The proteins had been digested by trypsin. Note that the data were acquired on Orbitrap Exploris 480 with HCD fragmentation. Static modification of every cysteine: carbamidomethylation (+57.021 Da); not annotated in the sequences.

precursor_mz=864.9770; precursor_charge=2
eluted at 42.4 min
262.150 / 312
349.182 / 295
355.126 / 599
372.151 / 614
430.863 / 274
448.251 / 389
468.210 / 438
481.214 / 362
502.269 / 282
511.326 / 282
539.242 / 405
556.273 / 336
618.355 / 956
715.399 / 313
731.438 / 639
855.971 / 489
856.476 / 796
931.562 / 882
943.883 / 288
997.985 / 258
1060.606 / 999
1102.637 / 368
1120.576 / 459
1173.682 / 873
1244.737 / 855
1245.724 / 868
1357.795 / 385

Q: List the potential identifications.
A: QDQLALESLLGLVSSR
Assignment confidence: almost certain

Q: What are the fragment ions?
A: y_2+ 262.150 | y_3+ 349.182 | y_4+ 448.251 | y_6+ 618.355 | y_7+ 731.438 | y_9+ 931.562 | y_10+ 1060.606 | y_11+ 1173.682 | y_13+ 1357.795 | b_3+ 372.151 | b_5+ 556.273 | b_3-NH3+ 355.126 | b_4-NH3+ 468.210 | b_5-NH3+ 539.242 | precursor-H2O++ 855.971 | precursor-H2O++ 13C 856.476

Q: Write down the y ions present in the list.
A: y2, y3, y4, y6, y7, y9, y10, y11 and y13.

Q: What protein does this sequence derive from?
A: DNA-binding regulatory protein (MXAN_1709, Q1DBL3), residues 272 to 287.